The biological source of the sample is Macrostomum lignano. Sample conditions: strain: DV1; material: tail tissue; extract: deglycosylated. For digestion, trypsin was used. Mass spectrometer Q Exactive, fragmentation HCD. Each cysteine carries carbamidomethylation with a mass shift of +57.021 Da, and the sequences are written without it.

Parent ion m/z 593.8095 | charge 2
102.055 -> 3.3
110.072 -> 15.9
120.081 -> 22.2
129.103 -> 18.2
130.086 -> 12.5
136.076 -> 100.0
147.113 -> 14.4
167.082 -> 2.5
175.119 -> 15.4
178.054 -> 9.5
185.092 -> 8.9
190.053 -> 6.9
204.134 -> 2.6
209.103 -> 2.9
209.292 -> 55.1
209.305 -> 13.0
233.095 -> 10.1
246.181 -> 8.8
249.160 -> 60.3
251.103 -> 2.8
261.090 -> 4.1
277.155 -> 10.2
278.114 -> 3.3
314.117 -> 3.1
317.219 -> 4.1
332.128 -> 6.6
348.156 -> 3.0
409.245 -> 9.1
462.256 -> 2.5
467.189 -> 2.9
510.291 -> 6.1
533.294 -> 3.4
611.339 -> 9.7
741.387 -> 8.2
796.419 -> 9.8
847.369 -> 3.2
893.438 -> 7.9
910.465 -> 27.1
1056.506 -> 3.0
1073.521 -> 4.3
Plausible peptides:
#1 LYNGQTTYVK, 99%
Chemical formula: C54H83N13O17
Bonds covered: 8 of 9
Measured neutral mass: 1185.604 Da
Fragment annotation:
ion	m/z
y1-H2O	129.103
y1-NH3	130.086
immonium Y	136.076
y1	147.113
y2	246.181
a2	249.160
b2	277.155
int. YN	278.114
y3	409.245
y4	510.291
y5	611.339
y7	796.419
y8-NH3	893.438
y8	910.465
y9-NH3	1056.506
y9	1073.521